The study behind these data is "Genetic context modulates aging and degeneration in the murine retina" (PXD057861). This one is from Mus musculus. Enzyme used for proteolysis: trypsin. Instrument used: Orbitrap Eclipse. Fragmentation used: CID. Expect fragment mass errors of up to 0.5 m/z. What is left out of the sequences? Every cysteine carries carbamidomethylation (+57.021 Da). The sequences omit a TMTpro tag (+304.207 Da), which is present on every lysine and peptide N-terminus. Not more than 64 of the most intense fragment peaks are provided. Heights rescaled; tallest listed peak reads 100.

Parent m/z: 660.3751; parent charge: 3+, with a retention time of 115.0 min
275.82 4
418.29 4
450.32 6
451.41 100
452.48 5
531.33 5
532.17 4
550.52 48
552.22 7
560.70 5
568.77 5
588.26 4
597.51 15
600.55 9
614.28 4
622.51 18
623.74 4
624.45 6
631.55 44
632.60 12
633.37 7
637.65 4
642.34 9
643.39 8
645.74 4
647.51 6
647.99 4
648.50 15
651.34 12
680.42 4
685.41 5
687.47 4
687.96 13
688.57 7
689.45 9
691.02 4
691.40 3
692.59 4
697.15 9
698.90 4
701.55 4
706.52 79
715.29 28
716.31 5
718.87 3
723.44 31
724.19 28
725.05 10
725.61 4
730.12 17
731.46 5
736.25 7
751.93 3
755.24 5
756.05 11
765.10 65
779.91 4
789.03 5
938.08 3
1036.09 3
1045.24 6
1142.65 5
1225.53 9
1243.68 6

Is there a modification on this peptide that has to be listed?
No modification to report.

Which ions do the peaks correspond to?
275.82	y_2^2+
418.29	b_1
451.41	y_1
452.48	y_1 isotope
531.33	b_2
550.52	y_2
622.51	b_8^2+
642.34	y_8-18^2+
651.34	y_8^2+
706.52	b_9-18^2+
715.29	b_9^2+
756.05	b_10-18^2+
765.10	b_10^2+
1142.65	b_7
1243.68	b_8

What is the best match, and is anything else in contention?
IIFYGDETWVK, probability 99%

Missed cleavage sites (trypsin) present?
No site was missed.